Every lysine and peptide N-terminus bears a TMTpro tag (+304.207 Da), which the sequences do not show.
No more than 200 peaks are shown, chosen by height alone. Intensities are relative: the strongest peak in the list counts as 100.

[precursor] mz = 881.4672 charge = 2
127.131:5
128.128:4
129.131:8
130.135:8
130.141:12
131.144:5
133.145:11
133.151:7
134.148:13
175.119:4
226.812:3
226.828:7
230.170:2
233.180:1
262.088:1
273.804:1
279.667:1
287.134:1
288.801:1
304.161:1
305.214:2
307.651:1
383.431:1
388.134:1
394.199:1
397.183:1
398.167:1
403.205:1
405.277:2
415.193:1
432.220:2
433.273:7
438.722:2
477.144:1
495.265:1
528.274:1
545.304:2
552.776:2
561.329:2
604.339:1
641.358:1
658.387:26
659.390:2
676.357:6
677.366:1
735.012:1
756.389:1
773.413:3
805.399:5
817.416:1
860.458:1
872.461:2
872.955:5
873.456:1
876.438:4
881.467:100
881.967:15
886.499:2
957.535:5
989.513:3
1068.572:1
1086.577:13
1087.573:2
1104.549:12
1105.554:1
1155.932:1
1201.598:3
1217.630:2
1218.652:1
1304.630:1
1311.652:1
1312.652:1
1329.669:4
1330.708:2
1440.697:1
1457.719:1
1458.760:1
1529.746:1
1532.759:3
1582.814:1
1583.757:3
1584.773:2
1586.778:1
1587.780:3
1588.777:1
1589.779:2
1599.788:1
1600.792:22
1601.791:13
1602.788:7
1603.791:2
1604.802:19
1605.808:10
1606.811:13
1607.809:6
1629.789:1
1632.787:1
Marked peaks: 175.12 [y1 +R], 304.16 [y2 +E], 432.22 [y3 +Q], 545.30 [y4 +L], 658.39 [y5 +L], 773.41 [y6 +D], 886.50 [y7 +L], 957.54 [y8 +A], 1086.58 [y9 +E], 1201.60 [y10 +D], 1329.67 [y11 +Q], 433.27 [b1 +Q], 561.33 [b2 +Q], 676.36 [b3 +D], 805.40 [b4 +E], 876.44 [b5 +A], 989.51 [b6 +L], 1104.55 [b7 +D], 1217.63 [b8 +L], 1330.71 [b9 +L], 1458.76 [b10 +Q], 287.13 [y2-NH3], 415.19 [y3-NH3], 528.27 [y4-NH3], 641.36 [y5-NH3], 756.39 [y6-NH3], 1068.57 [y9-H2O], 1311.65 [y11-H2O], 405.28 [a1], 872.46 [prec-H2O++], 872.96 [prec-NH3++], 881.47 [prec++], 305.21 [cleaved tag], 127.13 [reporter ion], 128.13 [reporter ion], 129.13 [reporter ion], 130.14 [reporter ion], 130.14 [reporter ion], 131.14 [reporter ion], 133.15 [reporter ion], 133.15 [reporter ion], 134.15 [reporter ion], 659.39 [y5 13C], 677.37 [b3 13C], 873.46 [prec-NH3++ 13C], 881.97 [prec++ 13C], 1087.57 [y9 13C], 1105.55 [b7 13C], 1312.65 [y11-H2O 13C]
ID: QQDEALDLLQER
How sure: almost certain, 99%
Next best: n/a
Modifications: only the fixed ones; Chemical formula: C68[13C]7H125N19[15N]2O27; Calculated monoisotopic mass: 1760.9229 Da; Intensity explained: 69%; Bond coverage: 11 of 11; Organism: Bdellovibrio bacteriovorus; Neutral mass: 1760.920 Da; Order not fixed by the main ion series: none

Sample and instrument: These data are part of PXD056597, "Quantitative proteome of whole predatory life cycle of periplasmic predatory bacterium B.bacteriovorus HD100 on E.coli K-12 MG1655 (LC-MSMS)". The sample is from Bdellovibrio bacteriovorus HD100. Conditions of this sample: strain: HD100 and K-12 MG1655; material: cell pellet; genotype: wild type; medium: Ca/HEPES buffer. The peptides come from proteins digested with trypsin. The experiment used Orbitrap Fusion Lumos as its mass spectrometer.